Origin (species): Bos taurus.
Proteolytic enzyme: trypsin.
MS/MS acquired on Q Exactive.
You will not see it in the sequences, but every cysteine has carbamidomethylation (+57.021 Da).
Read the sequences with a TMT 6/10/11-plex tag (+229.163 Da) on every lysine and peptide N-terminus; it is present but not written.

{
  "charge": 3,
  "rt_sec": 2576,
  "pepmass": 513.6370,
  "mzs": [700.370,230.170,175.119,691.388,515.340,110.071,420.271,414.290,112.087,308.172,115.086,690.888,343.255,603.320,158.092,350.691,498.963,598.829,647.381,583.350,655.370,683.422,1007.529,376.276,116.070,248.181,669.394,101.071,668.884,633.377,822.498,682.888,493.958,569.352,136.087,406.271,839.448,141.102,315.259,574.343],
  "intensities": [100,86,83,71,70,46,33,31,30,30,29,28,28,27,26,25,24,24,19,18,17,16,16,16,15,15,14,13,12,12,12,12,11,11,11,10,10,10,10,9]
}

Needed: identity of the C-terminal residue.
Arginine (R).

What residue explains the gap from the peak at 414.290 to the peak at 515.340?
Between the peaks lies a gap of 101.050, matching threonine (T), for which the residue mass is 101.048.

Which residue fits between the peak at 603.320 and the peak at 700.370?
Here the gap is 97.050, a match for proline (P) with its residue mass of 97.053.

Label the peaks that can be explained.
y7 at 700.370 | intact tag at 230.170 | y1 at 175.119 | b3 at 515.340 | b6^2+ at 420.271 | b2 at 414.290 | Imm-R-NH3 at 112.087 | b1 at 343.255 | y6 at 603.320 | y1-NH3 at 158.092 | y7^2+ at 350.691 | y12^2+ at 598.829 | b11^2+ at 647.381 | b10^2+ at 583.350 | b5 at 683.422 | y10-NH3 at 1007.529 | Imm-Q at 101.071 | b6-NH3 at 822.498 | b12^2+ at 682.888 | y8-NH3 at 839.448 | a1 at 315.259 | b10-H2O^2+ at 574.343

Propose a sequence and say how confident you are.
{"LATPARPGATQAR": "confident"}

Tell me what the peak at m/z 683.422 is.
The signal at m/z 683.422 is annotated b5: the first 5 residues (LATPA), charge 1+.